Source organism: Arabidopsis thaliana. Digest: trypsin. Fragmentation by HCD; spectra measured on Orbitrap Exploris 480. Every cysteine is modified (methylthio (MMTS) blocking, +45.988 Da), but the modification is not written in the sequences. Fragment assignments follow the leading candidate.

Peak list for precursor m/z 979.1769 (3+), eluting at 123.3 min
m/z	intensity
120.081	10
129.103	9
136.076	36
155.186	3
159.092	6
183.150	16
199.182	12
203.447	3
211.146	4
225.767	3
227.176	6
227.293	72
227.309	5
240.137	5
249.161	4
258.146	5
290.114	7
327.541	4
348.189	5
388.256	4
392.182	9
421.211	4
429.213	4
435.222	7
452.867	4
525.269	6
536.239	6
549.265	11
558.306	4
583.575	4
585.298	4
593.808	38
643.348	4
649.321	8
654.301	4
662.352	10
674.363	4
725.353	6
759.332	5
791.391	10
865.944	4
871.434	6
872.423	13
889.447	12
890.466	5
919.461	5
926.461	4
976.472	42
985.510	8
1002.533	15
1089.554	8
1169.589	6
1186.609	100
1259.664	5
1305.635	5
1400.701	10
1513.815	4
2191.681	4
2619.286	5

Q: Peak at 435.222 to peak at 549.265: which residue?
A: The gap amounts to 114.043; the matching residue is asparagine (N) at residue mass 114.043.

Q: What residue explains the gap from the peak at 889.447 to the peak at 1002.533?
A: Measured gap 113.086 versus residue mass 113.084: a match to leucine or isoleucine (L/I).

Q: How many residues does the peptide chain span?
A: A total of 28 residues.

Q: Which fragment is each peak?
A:
348.189	y4
435.222	y5
549.265	y6
662.352	y7
791.391	y8
919.461	y9
976.472	y10
1089.554	y11
1186.609	y12
593.808	y12^2
643.348	y13^2
1400.701	y14
227.176	b2
889.447	b8
1002.533	b9
1259.664	b12
129.103	y1-18
1169.589	y12-17
585.298	y12-17^2
725.353	b7-17
871.434	b8-18
872.423	b8-17
985.510	b9-17
199.182	a2
183.150	internal PI-28
211.146	internal PI
240.137	internal LGS-18
258.146	internal LGS
392.182	internal YLD
421.211	internal LGSY
525.269	internal PIGQE
120.081	immonium F
136.076	immonium Y

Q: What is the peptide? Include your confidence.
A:
* LINTDNAFLLGSYLDVPIGQEINSSGGK, probability 99%

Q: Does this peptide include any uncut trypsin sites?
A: None present.

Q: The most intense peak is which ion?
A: The ion y12 gives the peak at m/z 1186.609; it corresponds to the last 12 residues (PIGQEINSSGGK), charge 1+.